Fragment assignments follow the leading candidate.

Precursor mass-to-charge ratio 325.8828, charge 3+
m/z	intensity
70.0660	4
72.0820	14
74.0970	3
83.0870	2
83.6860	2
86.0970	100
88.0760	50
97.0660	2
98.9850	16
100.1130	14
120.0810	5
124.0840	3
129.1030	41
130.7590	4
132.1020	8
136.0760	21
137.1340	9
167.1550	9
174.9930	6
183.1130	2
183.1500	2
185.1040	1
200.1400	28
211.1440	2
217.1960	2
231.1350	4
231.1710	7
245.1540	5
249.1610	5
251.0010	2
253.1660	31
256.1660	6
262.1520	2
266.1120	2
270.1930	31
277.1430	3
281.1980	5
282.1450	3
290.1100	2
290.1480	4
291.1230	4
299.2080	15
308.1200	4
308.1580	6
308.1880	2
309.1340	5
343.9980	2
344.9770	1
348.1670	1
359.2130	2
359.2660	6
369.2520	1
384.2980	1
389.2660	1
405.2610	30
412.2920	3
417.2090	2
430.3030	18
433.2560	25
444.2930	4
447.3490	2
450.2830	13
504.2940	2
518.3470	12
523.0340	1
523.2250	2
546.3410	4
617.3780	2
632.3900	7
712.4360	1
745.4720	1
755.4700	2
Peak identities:
72.0820: immonium V
86.0970: immonium L/I
132.1020: y1
136.0760: immonium Y
200.1400: AK internal
231.1710: y2
253.1660: b2-NH3
270.1930: b2
299.2080: AKV internal
359.2660: y3
405.2610: a3
412.2920: y4-H2O
430.3030: y4
433.2560: b3
504.2940: RYIA internal
518.3470: a4
546.3410: b4
617.3780: b5
745.4720: b6
Suggested sequence: LRYIAKVL
Match probability: 0.99
Alternative assignments: -
Elemental formula: C47H82N12O10
Matched intensity: 56%
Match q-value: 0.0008
Protein's organism: Homo sapiens
Precursor neutral mass: 974.627 Da
Stretches of unproven order: L1-R2

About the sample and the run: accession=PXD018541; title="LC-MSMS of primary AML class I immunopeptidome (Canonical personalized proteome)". Species of origin: Homo sapiens. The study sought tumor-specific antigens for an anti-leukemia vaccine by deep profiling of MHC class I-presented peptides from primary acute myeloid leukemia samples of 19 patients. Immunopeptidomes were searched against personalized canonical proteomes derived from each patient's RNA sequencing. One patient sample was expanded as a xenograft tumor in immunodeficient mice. About 98 million thawed leukemic blasts were snap-frozen. MHC class I peptides were immunopurified and analysed by label-free LC-MS/MS on a Q Exactive HF, mostly in two technical replicates per sample. Recorded for this sample: material: leukemic blasts; clinical group: acute myeloid leukemia; extract: MHC class I peptides. Digestion enzyme: none used. Recorded on Q Exactive HF.